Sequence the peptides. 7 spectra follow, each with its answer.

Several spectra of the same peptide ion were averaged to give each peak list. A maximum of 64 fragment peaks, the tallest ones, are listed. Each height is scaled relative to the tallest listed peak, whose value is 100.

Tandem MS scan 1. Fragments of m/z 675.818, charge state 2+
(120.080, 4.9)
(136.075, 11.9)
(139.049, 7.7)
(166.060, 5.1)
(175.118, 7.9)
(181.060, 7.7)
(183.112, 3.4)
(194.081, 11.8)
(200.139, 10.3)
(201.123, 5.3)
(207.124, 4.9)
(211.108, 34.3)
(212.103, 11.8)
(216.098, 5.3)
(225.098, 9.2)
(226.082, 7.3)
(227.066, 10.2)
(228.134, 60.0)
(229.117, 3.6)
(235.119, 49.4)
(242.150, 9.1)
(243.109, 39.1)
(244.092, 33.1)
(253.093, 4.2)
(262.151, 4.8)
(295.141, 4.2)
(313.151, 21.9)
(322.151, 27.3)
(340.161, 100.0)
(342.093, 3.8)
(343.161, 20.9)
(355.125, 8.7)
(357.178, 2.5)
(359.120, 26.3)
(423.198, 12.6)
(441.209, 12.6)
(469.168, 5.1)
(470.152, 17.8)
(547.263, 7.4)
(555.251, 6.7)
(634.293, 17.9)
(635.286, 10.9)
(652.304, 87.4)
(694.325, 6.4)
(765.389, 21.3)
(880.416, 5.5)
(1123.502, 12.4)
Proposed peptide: VQDQDLPNTPHS, probability 0.99
Marked peaks:
a2 200.14
internal-DL-CO 201.12
internal-PH-CO 207.12
b2-NH3 211.11
internal-PN 212.10
internal-NT 216.10
y2-H2O 225.10
b2 228.13
internal-DL 229.12
internal-PH 235.12
y2 243.11
internal-QD 244.09
internal-PNT-H2O 295.14
internal-PNT 313.15
y3-H2O 322.15
y3 340.16
b3 343.16
internal-QDL 357.18
internal-DQD 359.12
y4-H2O 423.20
y4 441.21
internal-PNTPH 547.26
y5 555.25
y6-H2O 634.29
y6-H2O+i 635.29
y6 652.30
y7 765.39
y8 880.42
y10 1123.50

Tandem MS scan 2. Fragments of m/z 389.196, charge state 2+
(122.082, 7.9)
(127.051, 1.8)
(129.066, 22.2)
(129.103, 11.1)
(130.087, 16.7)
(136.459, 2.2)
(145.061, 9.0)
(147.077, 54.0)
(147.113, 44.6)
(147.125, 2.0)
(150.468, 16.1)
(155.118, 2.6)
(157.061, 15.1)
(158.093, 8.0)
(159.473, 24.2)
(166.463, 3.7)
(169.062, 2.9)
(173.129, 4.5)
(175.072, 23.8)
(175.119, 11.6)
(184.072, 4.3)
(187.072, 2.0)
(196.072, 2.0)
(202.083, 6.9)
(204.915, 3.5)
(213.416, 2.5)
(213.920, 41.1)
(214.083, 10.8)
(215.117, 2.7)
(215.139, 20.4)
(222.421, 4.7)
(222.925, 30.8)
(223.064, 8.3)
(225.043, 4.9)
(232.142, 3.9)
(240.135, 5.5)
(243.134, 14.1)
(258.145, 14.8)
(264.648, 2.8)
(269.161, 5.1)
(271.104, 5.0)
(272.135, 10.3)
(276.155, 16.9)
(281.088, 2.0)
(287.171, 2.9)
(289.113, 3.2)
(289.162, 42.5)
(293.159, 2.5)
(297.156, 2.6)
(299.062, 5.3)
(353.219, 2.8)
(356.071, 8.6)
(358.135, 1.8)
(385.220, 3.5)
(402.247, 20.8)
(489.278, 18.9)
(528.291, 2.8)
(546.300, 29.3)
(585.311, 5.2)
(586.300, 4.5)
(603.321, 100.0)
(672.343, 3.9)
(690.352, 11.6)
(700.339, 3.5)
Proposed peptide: SSGGSIGGR, probability 0.99
Marked peaks:
internal-SG-H2O 127.05
internal-SG 145.06
a2 147.08
b2-H2O 157.06
y1-NH3 158.09
b2 175.07
y1 175.12
internal-SGG-H2O 184.07
internal-SGG 202.08
b3-H2O 214.08
y2-NH3 215.12
y2 232.14
internal-GSI-H2O 240.14
internal-GSI 258.15
y6-H2O(2+) 264.65
b4-H2O 271.10
y3-NH3 272.14
b4 289.11
y3 289.16
y7-H2O(2+) 293.16
b5-H2O 358.14
y4-NH3 385.22
y4 402.25
y5 489.28
y6-H2O 528.29
y6 546.30
y7-H2O 585.31
y7-NH3 586.30
y7 603.32
y8-H2O 672.34
y8 690.35

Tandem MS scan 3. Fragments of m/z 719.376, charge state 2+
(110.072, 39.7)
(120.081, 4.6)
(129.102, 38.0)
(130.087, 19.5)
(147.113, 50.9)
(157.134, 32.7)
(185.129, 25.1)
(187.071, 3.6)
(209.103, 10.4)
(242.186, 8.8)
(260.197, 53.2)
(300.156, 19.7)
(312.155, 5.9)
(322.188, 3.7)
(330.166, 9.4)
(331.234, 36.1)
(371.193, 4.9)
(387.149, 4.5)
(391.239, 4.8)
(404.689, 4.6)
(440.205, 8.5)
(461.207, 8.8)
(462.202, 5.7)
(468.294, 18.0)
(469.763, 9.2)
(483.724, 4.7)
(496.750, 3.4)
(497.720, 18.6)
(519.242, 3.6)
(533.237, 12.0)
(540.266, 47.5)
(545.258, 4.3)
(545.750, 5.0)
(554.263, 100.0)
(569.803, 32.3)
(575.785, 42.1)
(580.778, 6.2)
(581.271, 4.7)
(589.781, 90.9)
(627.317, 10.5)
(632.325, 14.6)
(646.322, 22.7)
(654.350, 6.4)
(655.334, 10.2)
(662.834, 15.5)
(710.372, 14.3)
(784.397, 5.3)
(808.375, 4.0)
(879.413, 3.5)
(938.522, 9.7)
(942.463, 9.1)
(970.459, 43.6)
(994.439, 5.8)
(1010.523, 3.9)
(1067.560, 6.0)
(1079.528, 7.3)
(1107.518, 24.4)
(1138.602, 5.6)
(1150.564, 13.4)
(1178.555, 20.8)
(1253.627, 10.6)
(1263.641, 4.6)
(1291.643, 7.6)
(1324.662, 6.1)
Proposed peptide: IADAEQRGEHALK, probability 0.99
Marked peaks:
H immonium 110.07
y1-H2O 129.10
y1-NH3 130.09
y1 147.11
a2 157.13
b2 185.13
internal-AD 187.07
internal-HA 209.10
y2-H2O 242.19
y2 260.20
b3 300.16
internal-HAL 322.19
y3 331.23
b4 371.19
internal-ADAE 387.15
y4 468.29
y8(2+) 469.76
b10-H2O(2+) 545.26
b10-NH3(2+) 545.75
b10(2+) 554.26
y10(2+) 569.80
b11-H2O(2+) 580.78
b11-NH3(2+) 581.27
b11(2+) 589.78
y11(2+) 627.32
b12(2+) 646.32
y12(2+) 662.83
precursor-H2O(2+) 710.37
b7 784.40
y8 938.52
a9 942.46
b9 970.46
y9 1067.56
a10 1079.53
b10 1107.52
y10 1138.60
a11 1150.56
b11 1178.56
y11 1253.63
a12 1263.64
b12 1291.64
y12 1324.66

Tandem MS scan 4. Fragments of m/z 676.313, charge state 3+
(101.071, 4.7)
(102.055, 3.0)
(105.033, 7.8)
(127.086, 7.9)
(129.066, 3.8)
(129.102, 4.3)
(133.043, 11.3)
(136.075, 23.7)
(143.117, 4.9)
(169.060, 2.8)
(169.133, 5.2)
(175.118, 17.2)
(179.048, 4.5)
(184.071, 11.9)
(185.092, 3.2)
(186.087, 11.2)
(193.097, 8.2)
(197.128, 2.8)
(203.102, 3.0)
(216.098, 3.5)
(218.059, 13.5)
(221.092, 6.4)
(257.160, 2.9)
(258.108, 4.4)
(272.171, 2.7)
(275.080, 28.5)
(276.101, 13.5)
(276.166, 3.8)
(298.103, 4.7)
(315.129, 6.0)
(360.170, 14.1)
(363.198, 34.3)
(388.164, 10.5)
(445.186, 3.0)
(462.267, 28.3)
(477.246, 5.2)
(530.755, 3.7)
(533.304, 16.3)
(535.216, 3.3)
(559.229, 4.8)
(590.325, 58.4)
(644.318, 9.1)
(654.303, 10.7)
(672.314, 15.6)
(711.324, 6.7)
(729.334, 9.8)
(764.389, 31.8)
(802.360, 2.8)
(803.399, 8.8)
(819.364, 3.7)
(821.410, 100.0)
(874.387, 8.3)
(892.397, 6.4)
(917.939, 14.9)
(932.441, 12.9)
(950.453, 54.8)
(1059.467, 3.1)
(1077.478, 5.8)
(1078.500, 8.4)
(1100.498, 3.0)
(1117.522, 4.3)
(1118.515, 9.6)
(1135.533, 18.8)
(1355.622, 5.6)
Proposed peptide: GC[+57.0215]GIGGGIGYGQEGSSGAVSTR, probability 0.99
Marked peaks:
Q immonium 101.07
E immonium 102.06
internal-GA 129.07
C(cam) immonium 133.04
Y immonium 136.08
y1 175.12
internal-GQ 186.09
internal-GY-CO 193.10
internal-SGA 216.10
b2 218.06
internal-GY 221.09
internal-QE 258.11
b3 275.08
y2 276.17
internal-GQE 315.13
a4 360.17
y3 363.20
b4 388.16
b5 445.19
y4 462.27
y11-H2O(2+) 530.76
y5 533.30
b7 559.23
y6 590.33
a8 644.32
b8-H2O 654.30
b8 672.31
b9-H2O 711.32
b9 729.33
y8 764.39
y9-H2O 803.40
y9 821.41
b10-H2O 874.39
b10 892.40
y10-H2O 932.44
y10 950.45
b12-H2O 1059.47
b12 1077.48
y12-H2O 1117.52
y12-NH3 1118.52
y12 1135.53
y14 1355.62

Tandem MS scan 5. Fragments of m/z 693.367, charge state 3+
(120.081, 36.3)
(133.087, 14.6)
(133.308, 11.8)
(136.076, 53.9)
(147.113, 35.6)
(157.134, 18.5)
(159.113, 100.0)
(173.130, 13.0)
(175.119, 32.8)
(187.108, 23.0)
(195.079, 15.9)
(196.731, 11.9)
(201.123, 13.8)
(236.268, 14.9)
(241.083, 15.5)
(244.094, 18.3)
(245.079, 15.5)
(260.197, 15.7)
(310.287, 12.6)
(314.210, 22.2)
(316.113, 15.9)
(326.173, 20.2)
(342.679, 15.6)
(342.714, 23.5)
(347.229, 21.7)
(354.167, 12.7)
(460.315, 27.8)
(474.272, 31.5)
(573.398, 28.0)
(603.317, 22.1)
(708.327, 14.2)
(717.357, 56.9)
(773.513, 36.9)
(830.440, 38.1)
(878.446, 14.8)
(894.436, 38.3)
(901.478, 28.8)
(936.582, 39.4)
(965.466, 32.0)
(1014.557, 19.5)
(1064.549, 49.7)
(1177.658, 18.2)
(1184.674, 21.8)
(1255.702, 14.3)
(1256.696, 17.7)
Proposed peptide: SVDEAALHAAVIAINEAIDR, probability 0.99
Marked peaks:
a2 159.11
y1 175.12
b2 187.11
internal-NE 244.09
internal-DE 245.08
internal-DEA 316.11
y4 474.27
y5 603.32
y6 717.36
y7 830.44
b9 894.44
y8 901.48
b10 965.47
y9 1014.56
b11 1064.55
y11 1184.67
y12 1255.70
y12+i 1256.70

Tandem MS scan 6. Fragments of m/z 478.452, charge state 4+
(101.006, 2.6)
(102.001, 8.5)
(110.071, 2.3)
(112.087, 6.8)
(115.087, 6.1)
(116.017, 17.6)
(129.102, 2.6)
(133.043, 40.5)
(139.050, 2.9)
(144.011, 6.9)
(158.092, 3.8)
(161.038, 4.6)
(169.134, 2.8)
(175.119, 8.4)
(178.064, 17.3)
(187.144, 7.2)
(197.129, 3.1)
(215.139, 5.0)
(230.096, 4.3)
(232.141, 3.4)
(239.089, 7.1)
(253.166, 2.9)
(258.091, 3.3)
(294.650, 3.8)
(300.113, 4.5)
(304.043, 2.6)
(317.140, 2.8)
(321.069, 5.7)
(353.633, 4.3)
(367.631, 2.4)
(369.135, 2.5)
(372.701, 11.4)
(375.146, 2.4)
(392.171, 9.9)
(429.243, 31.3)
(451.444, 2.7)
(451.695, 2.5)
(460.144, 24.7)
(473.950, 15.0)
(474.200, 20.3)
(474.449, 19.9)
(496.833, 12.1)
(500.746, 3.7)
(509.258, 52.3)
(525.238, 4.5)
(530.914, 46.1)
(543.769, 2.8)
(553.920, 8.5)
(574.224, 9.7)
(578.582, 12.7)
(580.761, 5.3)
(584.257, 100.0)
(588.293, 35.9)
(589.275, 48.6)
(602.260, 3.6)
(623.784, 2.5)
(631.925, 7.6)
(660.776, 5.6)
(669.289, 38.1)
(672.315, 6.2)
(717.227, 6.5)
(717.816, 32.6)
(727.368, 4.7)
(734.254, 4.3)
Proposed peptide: C[+57.0215]C[+57.0215]RPC[+57.0215]C[+57.0215]C[+57.0215]LRPVC[+57.0215]GR, probability 0.99
Marked peaks:
R-NH3 immonium 112.09
a1 133.04
y1-NH3 158.09
internal-PV-CO 169.13
y1 175.12
internal-PV 197.13
internal-PC[+57.0215]-CO 230.10
y2 232.14
b3(2+) 239.09
internal-PC[+57.0215] 258.09
y5(2+) 294.65
internal-C[+57.0215]R 317.14
b2 321.07
b5(2+) 367.63
y6(2+) 372.70
y3-NH3 375.15
y3 392.17
y7(2+) 429.24
b3-NH3 460.14
precursor-H2O(4+) 473.95
precursor-H2O(4+)+i 474.20
precursor-H2O(4+)+2i 474.45
y8-NH3(2+) 500.75
y8(2+) 509.26
y12(3+) 530.91
b4 574.22
y9-NH3(2+) 580.76
y13(3+) 584.26
y5 588.29
y9(2+) 589.28
y10-NH3(2+) 660.78
y10(2+) 669.29
b5-NH3 717.23
y11(2+) 717.82
y6-NH3 727.37
b5 734.25

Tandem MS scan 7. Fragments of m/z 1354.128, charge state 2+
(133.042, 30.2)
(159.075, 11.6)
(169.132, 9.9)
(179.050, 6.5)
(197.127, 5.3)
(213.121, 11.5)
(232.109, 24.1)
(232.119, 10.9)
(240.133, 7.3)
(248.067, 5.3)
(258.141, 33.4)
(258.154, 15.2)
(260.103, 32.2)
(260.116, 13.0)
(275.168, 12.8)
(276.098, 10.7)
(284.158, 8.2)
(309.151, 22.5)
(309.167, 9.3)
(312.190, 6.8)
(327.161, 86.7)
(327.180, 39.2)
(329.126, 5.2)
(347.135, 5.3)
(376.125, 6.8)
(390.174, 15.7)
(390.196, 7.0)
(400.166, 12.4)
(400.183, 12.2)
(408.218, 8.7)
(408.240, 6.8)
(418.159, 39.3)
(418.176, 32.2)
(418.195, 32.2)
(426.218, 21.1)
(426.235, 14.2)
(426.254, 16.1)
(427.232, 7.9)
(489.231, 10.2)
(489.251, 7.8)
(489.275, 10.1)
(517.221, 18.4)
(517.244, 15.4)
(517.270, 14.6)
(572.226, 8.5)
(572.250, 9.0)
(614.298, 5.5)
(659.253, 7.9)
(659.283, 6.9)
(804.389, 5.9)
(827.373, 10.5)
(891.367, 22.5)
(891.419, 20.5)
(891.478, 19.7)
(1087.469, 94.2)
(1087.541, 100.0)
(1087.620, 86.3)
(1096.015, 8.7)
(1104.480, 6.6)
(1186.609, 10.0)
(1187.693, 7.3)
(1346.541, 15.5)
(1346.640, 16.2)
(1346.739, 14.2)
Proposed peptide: SAVC[+57.0215]VPVSC[+57.0215]QSSVC[+57.0215]VPVSC[+57.0215]RPIVC[+57.0215], probability 0.90
Marked peaks:
C(cam) immonium 133.04
b2 159.08
y1 179.05
b3-H2O 240.13
y2-H2O 260.10
internal-PVS 284.16
internal-VSC[+57.0215]-H2O 329.13
internal-VSC[+57.0215] 347.14
internal-SC[+57.0215]Q 376.13
b4-H2O 400.17
b4 418.18
a5 489.25
b5 517.24
internal-PVSC[+57.0215]Q 572.25
b6 614.30
internal-PVSC[+57.0215]QS 659.28
y6 804.39
y7 891.42
y9 1087.54
y19(2+) 1096.02
y10 1186.61
y11 1346.64

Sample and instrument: Organism: Homo sapiens. The spectra were recorded with HCD fragmentation.